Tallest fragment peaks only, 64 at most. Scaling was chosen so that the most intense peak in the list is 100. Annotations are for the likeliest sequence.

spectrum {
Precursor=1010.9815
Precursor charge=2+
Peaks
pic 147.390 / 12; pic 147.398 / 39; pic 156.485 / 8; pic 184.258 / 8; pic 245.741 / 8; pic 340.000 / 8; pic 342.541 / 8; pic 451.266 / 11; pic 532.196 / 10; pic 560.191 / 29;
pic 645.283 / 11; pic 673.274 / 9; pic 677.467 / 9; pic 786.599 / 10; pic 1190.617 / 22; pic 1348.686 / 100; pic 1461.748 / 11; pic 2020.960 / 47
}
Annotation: 451.266 is y3 +LYR, 1190.617 is y12, 1348.686 is y14 +GT, 560.191 is b4, 673.274 is b5 +I, 532.196 is a4, 645.283 is a5, 2020.960 is precursor
Best match: FC(+57.02)DHIGTGGGVVTGPDLYR (60%)

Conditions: The study covers Spodoptera frugiperda and Trichoplusia ni. Sample details: strain: High Five; material: cells; extract: tryptic peptides, high pH reversed-phase prefractionated; method: MaxQuant Andromeda peak list, HCD FTMS. For digestion, trypsin was used. Multiply charged fragments may be listed at their singly charged m/z, since the data were charge-deconvoluted.